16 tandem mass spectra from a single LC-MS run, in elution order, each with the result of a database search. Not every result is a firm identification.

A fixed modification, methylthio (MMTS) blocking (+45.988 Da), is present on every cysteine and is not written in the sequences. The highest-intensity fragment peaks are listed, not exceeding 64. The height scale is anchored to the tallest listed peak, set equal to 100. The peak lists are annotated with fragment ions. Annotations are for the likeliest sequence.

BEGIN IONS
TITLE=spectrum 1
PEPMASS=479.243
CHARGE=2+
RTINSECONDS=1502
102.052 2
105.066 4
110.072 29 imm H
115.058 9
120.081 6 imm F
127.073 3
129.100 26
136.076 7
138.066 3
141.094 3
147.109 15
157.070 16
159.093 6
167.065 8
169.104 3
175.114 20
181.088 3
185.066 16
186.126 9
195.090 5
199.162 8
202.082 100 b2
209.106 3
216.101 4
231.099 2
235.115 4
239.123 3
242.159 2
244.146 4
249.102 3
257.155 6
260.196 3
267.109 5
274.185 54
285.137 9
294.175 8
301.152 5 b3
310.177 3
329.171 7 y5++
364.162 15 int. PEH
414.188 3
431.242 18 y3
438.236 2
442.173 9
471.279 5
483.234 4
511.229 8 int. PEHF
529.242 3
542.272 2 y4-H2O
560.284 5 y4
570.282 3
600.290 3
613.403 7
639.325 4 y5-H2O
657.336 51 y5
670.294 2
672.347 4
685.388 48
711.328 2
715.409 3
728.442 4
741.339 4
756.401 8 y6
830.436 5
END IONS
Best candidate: SNVPEHFK
Confidence: 95%
Could also be: nothing close
Cleavages seen: 4 of 7
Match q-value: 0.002
Source protein: Fibrinogen alpha chain (FGA, P14448)
Stretches of unproven order: S1-N2, H6-K8

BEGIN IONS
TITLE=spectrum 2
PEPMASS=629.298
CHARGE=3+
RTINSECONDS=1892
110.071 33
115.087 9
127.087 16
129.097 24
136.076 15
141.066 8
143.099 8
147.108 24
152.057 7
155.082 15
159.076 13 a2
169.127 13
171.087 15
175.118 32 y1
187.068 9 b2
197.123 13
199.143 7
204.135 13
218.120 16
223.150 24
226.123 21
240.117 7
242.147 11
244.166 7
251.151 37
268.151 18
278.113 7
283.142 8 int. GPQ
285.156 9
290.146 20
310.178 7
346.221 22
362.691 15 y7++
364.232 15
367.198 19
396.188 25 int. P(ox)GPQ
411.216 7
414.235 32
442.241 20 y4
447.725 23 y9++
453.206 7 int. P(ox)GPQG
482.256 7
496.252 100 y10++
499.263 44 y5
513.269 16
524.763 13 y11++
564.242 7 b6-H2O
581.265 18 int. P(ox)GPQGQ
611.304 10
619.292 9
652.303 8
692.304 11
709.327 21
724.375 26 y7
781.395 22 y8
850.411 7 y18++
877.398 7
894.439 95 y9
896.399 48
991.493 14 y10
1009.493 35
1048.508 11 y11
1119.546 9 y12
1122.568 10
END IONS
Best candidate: GEP(ox)GPQGQAGPP(ox)GPQGPP(ox)GR
Confidence: 65%
Could also be: none of these (confidence 35%)

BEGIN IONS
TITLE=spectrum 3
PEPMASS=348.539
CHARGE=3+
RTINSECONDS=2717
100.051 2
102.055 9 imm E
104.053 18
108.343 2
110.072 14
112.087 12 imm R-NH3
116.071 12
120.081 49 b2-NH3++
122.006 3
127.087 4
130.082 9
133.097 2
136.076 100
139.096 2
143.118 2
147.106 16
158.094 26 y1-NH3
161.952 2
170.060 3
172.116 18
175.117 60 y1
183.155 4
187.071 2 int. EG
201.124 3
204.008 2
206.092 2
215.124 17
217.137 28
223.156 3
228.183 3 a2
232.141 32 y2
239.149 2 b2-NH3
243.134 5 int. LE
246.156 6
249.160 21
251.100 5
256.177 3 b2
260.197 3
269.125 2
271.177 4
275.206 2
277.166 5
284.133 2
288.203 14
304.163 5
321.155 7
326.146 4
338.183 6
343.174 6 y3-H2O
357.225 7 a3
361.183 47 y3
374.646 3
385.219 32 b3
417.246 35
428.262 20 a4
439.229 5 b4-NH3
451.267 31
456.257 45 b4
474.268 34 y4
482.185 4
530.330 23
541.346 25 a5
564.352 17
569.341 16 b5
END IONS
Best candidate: RVEALLEGR as its M+1 isotope
Confidence: 99%
Could also be: nothing close
Cleavages seen: 7 of 8
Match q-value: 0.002
Source protein: Filamin (Q90WF1)
Stretches of unproven order: R1-V2

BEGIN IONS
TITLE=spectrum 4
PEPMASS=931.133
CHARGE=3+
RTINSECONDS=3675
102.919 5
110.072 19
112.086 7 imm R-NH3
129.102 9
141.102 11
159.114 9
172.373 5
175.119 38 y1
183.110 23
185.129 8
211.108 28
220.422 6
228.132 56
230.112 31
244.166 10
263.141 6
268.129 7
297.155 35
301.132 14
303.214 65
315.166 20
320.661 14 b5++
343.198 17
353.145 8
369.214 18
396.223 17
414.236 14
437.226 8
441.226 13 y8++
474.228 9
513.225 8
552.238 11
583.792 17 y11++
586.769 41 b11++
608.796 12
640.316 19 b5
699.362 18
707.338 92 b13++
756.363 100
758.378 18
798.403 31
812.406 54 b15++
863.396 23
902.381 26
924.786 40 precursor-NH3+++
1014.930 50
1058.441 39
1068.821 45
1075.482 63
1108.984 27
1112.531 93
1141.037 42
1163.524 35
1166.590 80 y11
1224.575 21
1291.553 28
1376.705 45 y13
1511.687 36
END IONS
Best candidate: RRPDDSASTGELQPLPTSPPAEQSPR as its M+2 isotope
Confidence: 60%
Could also be: none of these (confidence 40%)

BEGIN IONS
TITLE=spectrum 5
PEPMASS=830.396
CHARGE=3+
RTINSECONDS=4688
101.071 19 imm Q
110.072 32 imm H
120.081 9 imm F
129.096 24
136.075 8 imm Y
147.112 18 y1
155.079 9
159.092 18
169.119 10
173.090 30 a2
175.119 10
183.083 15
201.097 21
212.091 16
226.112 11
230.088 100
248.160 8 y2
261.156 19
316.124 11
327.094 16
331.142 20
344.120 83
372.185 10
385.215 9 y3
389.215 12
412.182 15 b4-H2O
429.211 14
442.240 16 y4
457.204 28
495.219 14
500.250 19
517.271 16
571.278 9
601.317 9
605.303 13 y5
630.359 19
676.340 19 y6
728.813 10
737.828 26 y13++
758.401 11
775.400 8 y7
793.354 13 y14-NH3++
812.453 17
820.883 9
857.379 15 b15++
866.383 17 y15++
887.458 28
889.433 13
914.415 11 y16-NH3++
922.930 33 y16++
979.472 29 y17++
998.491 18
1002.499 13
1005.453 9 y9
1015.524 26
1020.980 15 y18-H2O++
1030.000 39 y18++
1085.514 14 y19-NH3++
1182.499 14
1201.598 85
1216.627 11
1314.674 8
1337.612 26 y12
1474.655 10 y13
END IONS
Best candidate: EATQTLLEQHGFQDDVAYGHTK as its M+1 isotope
Confidence: 99%
Could also be: nothing close
Cleavages seen: 14 of 21
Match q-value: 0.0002
Source protein: Unconventional myosin-Ig (MYO1G, Q5ZMC2)
Stretches of unproven order: E1-Q4, E8-Q9, G11-Q13

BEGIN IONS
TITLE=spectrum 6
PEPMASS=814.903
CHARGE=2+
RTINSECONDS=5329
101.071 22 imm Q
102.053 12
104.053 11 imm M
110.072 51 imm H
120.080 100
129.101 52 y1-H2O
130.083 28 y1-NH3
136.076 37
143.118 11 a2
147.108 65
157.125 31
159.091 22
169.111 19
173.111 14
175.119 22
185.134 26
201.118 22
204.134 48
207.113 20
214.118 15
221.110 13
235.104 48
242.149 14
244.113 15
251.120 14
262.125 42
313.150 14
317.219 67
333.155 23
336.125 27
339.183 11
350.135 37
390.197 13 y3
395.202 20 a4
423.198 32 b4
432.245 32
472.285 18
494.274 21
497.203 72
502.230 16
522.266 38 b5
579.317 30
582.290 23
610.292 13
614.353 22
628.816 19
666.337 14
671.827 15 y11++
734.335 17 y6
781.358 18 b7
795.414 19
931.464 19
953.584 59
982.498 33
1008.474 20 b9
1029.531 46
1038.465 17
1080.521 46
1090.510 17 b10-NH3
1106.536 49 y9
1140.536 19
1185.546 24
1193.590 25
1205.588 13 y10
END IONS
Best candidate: GLDHVMQLNVMQDK as its M+1 isotope
Confidence: 90%
Could also be: nothing close
Cleavages seen: 7 of 13
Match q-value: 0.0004
Source protein: Arf-GAP with coiled-coil, ANK repeat and PH domain-containing protein (ACAP1, A0A8V0XEN4)
Stretches of unproven order: G1-D3, M6-Q7, V10-M11, Q12-K14

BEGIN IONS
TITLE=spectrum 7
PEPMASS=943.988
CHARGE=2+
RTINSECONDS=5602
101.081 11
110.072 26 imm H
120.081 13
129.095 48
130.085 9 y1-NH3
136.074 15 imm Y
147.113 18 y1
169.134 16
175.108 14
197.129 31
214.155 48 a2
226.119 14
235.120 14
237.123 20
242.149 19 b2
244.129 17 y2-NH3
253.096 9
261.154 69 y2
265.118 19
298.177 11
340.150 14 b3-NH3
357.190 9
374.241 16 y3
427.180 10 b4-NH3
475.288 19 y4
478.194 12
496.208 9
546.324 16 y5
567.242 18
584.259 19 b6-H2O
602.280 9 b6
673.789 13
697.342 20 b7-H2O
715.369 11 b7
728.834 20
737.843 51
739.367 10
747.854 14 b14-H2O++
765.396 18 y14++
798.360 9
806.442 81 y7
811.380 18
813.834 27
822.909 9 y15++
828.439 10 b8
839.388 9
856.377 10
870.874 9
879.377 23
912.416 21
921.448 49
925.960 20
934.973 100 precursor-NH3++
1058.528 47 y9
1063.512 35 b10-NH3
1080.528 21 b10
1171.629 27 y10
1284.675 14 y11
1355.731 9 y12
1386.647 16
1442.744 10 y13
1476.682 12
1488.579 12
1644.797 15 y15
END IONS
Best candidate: QIDSSALLHDPYATINK as its M+1 isotope
Confidence: 99%
Could also be: nothing close
Cleavages seen: 13 of 16
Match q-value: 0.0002
Stretches of unproven order: Q1-I2, H9-D10, P11-Y12

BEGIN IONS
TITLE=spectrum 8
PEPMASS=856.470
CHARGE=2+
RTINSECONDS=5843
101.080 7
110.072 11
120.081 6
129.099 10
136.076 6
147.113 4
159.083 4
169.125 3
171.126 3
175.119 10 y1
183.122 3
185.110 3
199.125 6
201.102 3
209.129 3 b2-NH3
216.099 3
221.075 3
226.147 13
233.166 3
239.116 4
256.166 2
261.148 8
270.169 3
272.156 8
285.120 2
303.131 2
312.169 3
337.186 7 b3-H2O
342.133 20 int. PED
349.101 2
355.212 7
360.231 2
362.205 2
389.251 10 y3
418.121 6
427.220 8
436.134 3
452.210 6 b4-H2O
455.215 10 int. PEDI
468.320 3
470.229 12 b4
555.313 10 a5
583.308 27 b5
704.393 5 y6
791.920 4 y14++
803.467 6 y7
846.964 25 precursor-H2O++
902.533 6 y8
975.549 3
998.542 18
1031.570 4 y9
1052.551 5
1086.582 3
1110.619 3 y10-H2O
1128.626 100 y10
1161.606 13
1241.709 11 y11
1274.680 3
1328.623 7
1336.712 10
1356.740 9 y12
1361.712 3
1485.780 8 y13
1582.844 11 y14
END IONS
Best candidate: KPEDIPEVVSIDTIR as its M+1 isotope
Confidence: 99%
Could also be: nothing close
Cleavages seen: 11 of 14
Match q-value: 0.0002
Source protein: Family with sequence similarity 162 member A (FAM162A, A0A8V0ZMF9)
Stretches of unproven order: S10-D12, T13-I14

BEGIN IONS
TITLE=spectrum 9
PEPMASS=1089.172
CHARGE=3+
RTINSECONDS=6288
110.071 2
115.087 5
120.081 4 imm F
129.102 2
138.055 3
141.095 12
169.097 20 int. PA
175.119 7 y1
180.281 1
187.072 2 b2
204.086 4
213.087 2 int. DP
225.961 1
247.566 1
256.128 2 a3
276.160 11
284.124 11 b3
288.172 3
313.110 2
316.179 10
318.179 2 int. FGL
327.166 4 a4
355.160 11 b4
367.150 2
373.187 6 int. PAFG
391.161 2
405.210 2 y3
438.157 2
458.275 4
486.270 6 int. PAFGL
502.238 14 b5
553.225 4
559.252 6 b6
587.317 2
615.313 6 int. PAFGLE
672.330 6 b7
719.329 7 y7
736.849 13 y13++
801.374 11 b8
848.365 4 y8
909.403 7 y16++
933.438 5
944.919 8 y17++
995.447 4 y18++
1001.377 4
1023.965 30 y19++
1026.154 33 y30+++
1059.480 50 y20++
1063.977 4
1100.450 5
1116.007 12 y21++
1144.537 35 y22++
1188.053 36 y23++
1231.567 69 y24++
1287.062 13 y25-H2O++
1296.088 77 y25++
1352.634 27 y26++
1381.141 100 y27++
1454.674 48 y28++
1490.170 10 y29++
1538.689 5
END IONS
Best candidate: ADPAFGLESSGIAGTASEEPERIEEGGAEETR as its M+3 isotope
Confidence: 99%
Could also be: nothing close
Cleavages seen: 20 of 31
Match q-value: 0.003
Source protein: SWI/SNF related BAF chromatin remodeling complex subunit C2 (SMARCC2, A0A8V1A2V3)
Stretches of unproven order: A1-D2, S17-E19, P20-E24, G26-E29, E30-T31

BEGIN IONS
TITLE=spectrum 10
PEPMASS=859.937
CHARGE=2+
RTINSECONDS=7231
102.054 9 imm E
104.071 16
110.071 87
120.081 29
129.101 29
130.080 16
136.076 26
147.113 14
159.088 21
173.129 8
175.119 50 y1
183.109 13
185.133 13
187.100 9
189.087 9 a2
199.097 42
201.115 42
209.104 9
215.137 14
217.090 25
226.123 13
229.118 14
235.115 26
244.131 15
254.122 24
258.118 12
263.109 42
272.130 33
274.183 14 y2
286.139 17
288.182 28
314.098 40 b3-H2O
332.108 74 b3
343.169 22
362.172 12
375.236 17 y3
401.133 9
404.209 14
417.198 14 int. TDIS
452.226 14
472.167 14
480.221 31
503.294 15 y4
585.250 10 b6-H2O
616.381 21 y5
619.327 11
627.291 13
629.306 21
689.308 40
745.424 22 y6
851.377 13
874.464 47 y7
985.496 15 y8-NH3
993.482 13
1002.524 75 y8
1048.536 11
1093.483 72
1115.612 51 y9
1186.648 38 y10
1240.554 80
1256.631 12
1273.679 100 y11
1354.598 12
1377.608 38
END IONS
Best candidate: DTDISALQEELQTVR as its M+1 isotope
Confidence: 99%
Could also be: nothing close
Cleavages seen: 12 of 14
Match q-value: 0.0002
Stretches of unproven order: D1-D3

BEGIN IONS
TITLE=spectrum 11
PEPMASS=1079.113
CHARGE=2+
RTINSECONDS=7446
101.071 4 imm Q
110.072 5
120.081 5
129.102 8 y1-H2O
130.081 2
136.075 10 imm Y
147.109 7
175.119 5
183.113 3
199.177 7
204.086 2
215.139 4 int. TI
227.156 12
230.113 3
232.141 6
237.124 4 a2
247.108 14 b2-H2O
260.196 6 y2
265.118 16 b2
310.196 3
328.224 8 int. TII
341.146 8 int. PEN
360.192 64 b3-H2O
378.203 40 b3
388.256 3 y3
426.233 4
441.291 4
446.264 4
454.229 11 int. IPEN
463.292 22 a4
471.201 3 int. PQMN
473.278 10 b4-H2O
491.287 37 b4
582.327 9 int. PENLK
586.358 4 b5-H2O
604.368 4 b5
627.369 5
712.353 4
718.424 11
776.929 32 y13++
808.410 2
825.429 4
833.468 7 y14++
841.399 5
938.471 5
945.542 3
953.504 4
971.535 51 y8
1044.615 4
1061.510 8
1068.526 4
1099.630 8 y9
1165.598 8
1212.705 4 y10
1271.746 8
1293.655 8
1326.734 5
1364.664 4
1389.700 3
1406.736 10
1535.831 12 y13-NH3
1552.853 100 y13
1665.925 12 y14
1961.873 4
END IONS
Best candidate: YTIIIPENLKPQMNIQIK as its M+1 isotope
Confidence: 99%
Could also be: nothing close
Cleavages seen: 9 of 17
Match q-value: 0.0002
Source protein: Cytoplasmic aconitate hydratase (ACO1, Q90875)
Stretches of unproven order: Y1-T2, P6-N8, P11-I15, I17-K18

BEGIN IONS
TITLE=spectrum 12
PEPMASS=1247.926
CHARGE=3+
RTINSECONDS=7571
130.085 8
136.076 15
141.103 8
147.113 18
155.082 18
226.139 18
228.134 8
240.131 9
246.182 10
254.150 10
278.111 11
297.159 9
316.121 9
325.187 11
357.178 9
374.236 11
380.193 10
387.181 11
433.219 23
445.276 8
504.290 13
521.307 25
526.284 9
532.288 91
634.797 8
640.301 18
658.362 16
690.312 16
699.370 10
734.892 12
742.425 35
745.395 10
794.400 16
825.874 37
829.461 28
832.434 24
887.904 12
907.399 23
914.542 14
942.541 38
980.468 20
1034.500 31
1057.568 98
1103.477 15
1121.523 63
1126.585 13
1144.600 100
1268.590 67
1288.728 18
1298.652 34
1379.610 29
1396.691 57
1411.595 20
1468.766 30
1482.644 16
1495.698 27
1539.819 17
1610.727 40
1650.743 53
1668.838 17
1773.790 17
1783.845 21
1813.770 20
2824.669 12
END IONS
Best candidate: no reliable match

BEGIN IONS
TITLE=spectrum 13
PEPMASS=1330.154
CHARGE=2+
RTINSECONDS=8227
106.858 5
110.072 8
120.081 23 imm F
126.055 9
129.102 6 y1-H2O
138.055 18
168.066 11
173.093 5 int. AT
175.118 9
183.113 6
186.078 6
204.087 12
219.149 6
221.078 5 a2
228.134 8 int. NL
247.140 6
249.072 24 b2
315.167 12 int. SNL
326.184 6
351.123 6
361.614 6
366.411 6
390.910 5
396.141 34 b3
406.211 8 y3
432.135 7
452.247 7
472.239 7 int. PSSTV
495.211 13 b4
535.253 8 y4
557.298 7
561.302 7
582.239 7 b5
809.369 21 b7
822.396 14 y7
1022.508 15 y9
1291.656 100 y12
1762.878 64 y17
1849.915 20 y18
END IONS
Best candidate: CVFVSNLSPSSTVPATSLSSLEMQK as its M+1 isotope
Confidence: 90%
Could also be: nothing close
Cleavages seen: 11 of 24
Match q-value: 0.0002
Source protein: Fatty acid synthase (FASN, P12276)
Stretches of unproven order: C1-V2, N6-L7, P9-V13, P14-T16, S17-L18, S19-L21, M23-K25

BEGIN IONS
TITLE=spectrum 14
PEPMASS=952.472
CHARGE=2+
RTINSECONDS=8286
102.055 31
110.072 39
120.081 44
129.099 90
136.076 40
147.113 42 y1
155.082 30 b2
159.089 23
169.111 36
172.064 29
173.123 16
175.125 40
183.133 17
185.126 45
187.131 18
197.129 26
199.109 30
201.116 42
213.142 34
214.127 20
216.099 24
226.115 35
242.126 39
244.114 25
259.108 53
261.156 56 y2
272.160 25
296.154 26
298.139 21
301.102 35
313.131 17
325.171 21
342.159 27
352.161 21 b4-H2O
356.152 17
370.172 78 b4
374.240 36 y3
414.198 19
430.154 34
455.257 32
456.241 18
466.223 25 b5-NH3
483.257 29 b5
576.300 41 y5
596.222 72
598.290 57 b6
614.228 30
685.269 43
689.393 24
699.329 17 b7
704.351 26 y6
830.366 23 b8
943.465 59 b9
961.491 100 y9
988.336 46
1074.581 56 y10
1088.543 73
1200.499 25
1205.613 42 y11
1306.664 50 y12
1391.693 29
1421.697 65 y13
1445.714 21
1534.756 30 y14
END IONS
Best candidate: PGSQLDTMLGSLQSDLNK
Confidence: 99%
Could also be: nothing close
Cleavages seen: 12 of 17
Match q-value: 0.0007
Source protein: Paxillin (PXN, P49024)
Stretches of unproven order: P1-G2, S3-Q4, G10-L12, S14-D15

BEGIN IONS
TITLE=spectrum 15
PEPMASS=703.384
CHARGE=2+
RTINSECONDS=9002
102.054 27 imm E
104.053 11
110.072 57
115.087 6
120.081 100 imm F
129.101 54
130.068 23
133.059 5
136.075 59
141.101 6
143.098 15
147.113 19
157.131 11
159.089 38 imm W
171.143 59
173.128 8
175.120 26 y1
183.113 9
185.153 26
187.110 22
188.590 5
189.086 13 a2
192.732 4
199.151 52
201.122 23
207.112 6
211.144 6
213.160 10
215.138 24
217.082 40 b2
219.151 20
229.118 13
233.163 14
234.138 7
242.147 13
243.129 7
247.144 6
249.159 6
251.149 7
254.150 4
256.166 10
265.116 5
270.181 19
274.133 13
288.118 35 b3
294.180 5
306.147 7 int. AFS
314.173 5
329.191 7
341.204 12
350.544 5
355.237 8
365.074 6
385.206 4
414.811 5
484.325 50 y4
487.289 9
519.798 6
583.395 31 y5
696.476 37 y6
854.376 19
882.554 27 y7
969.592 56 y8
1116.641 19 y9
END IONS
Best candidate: SEAFSWLVPIVR as its M+2 isotope
Confidence: 90%
Could also be: nothing close
Cleavages seen: 8 of 11
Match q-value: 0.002
Source protein: Neurobeachin-like protein 2 (NBEAL2, A0A8V1A682)
Stretches of unproven order: S1-E2, P9-V11

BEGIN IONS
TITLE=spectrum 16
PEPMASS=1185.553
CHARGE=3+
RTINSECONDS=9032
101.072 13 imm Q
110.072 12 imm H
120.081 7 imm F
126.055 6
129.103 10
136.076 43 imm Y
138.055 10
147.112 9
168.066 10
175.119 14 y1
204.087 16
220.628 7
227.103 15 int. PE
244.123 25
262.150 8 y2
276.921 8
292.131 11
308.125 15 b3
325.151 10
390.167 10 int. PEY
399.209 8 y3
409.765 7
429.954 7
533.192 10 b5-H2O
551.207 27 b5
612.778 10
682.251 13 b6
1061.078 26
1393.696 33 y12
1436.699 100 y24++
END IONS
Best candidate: SGYQDMPEYENFHHLLQAPIDDAQEILHSR as its M+1 isotope
Confidence: 60%
Could also be: none of these (confidence 40%)

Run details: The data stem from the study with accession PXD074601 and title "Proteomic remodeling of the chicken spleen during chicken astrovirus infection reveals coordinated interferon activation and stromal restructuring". The biological source of the sample is Gallus gallus. The sample: strain: specific-pathogen-free White Leghorn; material: spleen; time: 4 days post-infection. The digest was prepared with trypsin. Which instrument? Q Exactive.